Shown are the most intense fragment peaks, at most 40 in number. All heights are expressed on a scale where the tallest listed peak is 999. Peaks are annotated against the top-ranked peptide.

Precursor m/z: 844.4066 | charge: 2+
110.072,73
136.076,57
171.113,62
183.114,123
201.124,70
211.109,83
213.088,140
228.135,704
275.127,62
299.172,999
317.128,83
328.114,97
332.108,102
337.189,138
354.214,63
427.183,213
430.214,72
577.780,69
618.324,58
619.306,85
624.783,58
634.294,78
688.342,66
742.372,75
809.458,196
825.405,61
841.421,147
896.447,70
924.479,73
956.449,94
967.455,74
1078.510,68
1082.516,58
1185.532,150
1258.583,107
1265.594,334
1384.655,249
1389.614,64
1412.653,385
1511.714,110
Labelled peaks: 110.072 immonium H, 136.076 immonium Y, 171.113 internal-VA, 211.109 b2-NH3, 228.135 b2, 275.127 internal-HH, 299.172 b3, 317.128 internal-NAM, 430.214 b4, 624.783 b11-NH3 2+, 688.342 y6, 825.405 y7, 896.447 y8, 1078.510 y10-NH3, 1258.583 y11, 1265.594 b11, 1384.655 a12, 1412.653 b12, 1511.714 b13
Putative IDs:
  LNAMYQAAHHQFVAS 99%
Molecular formula: C75H110N22O21S
Cleavages seen: 9 of 14
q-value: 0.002
Species: Bacillus subtilis
Neutral mass: 1686.799 Da
Termini: one end was not made by the enzyme
Residues the ladder does not order: L1-N2, Y5-A7, H10-Q11, A14-S15

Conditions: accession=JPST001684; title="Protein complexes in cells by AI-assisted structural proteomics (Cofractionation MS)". The sample originates from Bacillus subtilis subsp. subtilis str. 168. The sample: strain: 168. Proteins were digested with trypsin. Mass spectrometer: Q Exactive.